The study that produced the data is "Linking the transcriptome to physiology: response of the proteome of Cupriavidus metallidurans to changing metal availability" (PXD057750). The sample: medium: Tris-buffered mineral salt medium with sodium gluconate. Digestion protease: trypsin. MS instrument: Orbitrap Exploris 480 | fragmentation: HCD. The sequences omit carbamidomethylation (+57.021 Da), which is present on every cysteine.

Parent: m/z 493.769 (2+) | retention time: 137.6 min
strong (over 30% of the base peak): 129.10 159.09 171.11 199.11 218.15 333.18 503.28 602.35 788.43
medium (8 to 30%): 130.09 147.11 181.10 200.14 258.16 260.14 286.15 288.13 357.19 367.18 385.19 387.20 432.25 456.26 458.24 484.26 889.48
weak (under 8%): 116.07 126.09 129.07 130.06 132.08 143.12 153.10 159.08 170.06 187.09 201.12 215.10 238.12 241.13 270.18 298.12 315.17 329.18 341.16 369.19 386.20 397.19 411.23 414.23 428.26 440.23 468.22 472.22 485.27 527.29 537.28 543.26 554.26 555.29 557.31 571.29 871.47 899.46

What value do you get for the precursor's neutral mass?
With 1.00728 as the proton mass, (m/z − 1.00728) × 2 = 985.523 Da.

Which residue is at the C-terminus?
Lysine, i.e. K.

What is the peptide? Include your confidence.
PTWVAVDAK
ID confidence: 0.99
Also possible: none found

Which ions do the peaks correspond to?
129.10 y1-H2O, 130.09 y1-NH3, 147.11 y1, 159.09 imm(W), 171.11 a2, 181.10 b2-H2O, 199.11 b2, 200.14 y2-H2O, 201.12 y2-NH3, 215.10 int VD, 218.15 y2, 260.14 int TW-CO, 270.18 int VAV, 288.13 int TW, 315.17 y3-H2O, 333.18 y3, 367.18 b3-H2O, 369.19 int TWV-H2O, 385.19 b3, 387.20 int TWV, 414.23 y4-H2O, 432.25 y4, 456.26 a4, 458.24 int TWVA, 484.26 b4, 485.27 y5-H2O, 503.28 y5, 527.29 a5, 537.28 b5-H2O, 555.29 b5, 602.35 y6, 788.43 y7, 871.47 y8-H2O, 889.48 y8

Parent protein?
Small ribosomal subunit protein uS4 (rpsD, Q1LI62), residues 169 to 177.

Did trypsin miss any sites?
It has none.

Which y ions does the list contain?
y1, y2, y3, y4, y5, y6, y7 and y8.

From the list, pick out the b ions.
b2, b3, b4 and b5.